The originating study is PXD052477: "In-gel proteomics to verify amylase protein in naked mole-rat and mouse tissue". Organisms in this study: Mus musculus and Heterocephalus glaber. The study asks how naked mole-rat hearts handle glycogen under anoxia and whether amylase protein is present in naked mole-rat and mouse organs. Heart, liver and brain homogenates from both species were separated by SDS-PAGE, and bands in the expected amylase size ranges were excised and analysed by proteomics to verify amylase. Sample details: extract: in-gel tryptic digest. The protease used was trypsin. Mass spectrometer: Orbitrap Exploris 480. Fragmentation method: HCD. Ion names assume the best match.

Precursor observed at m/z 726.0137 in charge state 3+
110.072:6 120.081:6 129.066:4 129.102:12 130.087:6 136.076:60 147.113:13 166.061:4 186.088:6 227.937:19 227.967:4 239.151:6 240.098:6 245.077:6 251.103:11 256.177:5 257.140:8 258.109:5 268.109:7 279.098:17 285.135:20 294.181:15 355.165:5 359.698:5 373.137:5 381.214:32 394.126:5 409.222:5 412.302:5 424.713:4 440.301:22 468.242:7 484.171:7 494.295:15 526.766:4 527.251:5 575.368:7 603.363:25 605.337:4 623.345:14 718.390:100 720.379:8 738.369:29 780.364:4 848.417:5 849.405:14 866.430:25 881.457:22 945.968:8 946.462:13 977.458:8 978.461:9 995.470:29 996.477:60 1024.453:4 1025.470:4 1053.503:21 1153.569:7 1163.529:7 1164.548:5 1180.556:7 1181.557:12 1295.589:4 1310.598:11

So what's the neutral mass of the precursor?
The value is 2175.019 Da, the product of (m/z − 1.00728) and 3.

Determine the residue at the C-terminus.
Lysine (K)

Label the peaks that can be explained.
147.113: y1; 294.181: y2; 381.214: y3; 494.295: y4; 623.345: y5; 738.369: y6; 866.430: y7; 995.470: y8; 1180.556: y10; 1295.589: y11; 256.177: b2; 440.301: b4; 603.363: b5; 718.390: b6; 359.698: b6 2+; 881.457: b7; 996.477: b8; 1053.503: b9; 527.251: b9 2+; 1181.557: b10; 1310.598: b11; 129.102: y1-H2O; 130.087: y1-NH3; 605.337: y5-H2O; 848.417: y7-H2O; 849.405: y7-NH3; 424.713: y7-H2O 2+; 977.458: y8-H2O; 239.151: b2-NH3; 978.461: b8-H2O; 1163.529: b10-H2O; 1164.548: b10-NH3; 412.302: a4; 575.368: a5; 1153.569: a10; 186.088: internal-GQ; 240.098: internal-QE-H2O; 245.077: internal-DE; 251.103: internal-YD-CO; 258.109: internal-QE; 279.098: internal-YD; 373.137: internal-EQD; 394.126: internal-DYD; 120.081: immonium F; 136.076: immonium Y

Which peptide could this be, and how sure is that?
VRALYDYDGQEQDELSFK
Confidence: high

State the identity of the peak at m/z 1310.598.
mz=1310.598; ion=b11; description=the first 11 residues (VRALYDYDGQE), charge 1+

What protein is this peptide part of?
Protein kinase C and casein kinase substrate in neurons protein 1 (Pacsin1, Q61644, Mus musculus), residues 387 to 404; number of other genes with the same peptide: 1.

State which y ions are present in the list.
y1, y2, y3, y4, y5, y6, y7, y8, y10 and y11.

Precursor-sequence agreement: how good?
Computed m/z 726.0113, giving +3.3 ppm error.